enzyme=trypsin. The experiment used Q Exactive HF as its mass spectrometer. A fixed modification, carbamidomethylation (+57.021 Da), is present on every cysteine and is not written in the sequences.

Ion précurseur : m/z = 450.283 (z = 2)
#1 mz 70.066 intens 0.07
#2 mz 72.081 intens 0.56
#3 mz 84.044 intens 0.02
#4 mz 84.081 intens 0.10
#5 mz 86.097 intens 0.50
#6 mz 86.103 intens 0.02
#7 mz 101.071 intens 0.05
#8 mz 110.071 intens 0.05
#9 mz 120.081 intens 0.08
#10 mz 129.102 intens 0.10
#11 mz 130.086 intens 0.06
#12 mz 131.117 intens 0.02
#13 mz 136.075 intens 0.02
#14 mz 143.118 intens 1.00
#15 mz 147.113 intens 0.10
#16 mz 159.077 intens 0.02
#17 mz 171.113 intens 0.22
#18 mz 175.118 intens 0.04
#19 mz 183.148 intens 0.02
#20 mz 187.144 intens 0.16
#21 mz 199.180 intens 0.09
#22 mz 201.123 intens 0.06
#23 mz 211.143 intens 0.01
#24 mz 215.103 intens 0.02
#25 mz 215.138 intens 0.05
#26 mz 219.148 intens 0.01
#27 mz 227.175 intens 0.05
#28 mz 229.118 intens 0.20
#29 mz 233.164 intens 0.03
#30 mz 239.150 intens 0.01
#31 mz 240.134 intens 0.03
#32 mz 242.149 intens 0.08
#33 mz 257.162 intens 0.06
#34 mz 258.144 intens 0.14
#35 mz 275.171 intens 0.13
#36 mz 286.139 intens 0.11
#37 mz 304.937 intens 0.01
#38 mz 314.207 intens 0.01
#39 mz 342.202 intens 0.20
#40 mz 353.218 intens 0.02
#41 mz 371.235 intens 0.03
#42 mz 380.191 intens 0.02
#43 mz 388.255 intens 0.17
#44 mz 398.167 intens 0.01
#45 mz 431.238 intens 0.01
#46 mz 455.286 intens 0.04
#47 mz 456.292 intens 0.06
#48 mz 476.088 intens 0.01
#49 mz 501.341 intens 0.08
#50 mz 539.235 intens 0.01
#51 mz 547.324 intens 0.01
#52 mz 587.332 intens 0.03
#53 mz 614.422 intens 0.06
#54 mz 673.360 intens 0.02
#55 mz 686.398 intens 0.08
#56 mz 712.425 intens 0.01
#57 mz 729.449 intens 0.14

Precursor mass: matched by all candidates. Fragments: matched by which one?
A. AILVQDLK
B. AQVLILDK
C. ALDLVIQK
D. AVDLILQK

D (AVDLILQK).

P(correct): 0.99
Matched peaks: 143.118 (a2), 72.081 (imm V), 86.097 (imm L/I), 171.113 (b2), 229.118 (int DL), 342.202 (int DLI), 388.255 (y3), 729.449 (y6), 258.144 (a3), 275.171 (y2), 286.139 (b3), 129.102 (y1-H2O), 147.113 (y1), 84.081 (imm K-NH3), 199.180 (int LI-CO), 242.149 (int LQ), 501.341 (y4), 201.123 (int DL-CO), 257.162 (y2-H2O), 614.422 (y5), 130.086 (y1-NH3), 227.175 (int LI), 101.071 (imm Q), 455.286 (int DLIL), 215.103 (int VD), 84.044 (imm Q-NH3), 712.425 (y6-NH3)